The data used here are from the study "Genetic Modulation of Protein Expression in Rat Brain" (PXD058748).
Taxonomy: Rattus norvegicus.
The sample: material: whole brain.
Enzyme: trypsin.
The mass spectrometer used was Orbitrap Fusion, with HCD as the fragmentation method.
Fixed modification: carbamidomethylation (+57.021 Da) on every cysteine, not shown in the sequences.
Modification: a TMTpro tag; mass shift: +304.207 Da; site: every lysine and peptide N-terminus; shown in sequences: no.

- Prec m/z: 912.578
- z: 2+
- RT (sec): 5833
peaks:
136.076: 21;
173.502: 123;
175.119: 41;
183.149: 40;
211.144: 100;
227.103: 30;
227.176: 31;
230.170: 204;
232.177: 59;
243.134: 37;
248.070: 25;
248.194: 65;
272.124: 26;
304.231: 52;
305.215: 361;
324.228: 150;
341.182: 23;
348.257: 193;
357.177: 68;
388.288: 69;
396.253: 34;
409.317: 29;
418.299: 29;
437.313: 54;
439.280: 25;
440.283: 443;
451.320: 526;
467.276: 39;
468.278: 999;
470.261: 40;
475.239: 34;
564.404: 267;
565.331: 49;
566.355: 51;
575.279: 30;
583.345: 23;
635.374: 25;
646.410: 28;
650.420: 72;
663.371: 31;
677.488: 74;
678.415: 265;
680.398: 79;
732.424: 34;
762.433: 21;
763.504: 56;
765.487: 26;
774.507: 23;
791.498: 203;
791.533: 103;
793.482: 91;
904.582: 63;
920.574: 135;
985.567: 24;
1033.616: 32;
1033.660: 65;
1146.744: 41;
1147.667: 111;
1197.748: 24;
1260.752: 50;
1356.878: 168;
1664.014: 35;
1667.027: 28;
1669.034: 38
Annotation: [(136.076, "Y immonium"), (183.149, "int PL-CO"), (211.144, "int PL"), (227.176, "int LL"), (243.134, "int LE"), (305.215, "intact tag"), (324.228, "int PLL"), (357.177, "int LEN"), (437.313, "int PLLL"), (440.283, "a1"), (451.320, "y1"), (468.278, "b1"), (470.261, "int LLEN"), (564.404, "y2"), (565.331, "b2"), (566.355, "int PLLLE"), (650.420, "a3"), (677.488, "y3"), (678.415, "b3"), (680.398, "int PLLLEN"), (763.504, "a4"), (774.507, "y4-NH3"), (791.498, "b4"), (791.533, "y4"), (904.582, "b5"), (920.574, "y5"), (1033.616, "b6"), (1033.660, "y6"), (1146.744, "y7"), (1147.667, "b7"), (1260.752, "b8"), (1356.878, "y9")]
Interpretation: YPLLLENIIK - 99%
Modified residues: only the fixed ones | Calculated monoisotopic mass: 1823.1418 Da | Explained intensity: 75% | Bond coverage: 9 of 9 | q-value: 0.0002 | Protein's organism: Rattus norvegicus